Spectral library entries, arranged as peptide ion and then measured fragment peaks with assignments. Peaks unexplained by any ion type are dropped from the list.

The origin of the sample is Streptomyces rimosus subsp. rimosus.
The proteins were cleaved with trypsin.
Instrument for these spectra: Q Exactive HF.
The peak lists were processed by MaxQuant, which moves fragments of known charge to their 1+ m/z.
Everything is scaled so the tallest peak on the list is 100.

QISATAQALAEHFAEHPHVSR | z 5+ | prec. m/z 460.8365
175.120  24.7 y1
235.121  14.3 int HP
249.643  10.8 y4++
361.220  12.8 y3
483.255  16.3 b5-H2O
498.279  18.0 y4
595.332  100.0 y5
708.842  13.4 y12++
732.391  15.7 y6
932.472  20.3 y8
1079.540  29.7 y9
1345.646  12.2 y11
1416.682  19.4 y12
1529.766  26.0 y13
1600.803  13.4 y14
1711.837  25.2 y15-NH3
Reliability: secure, 99%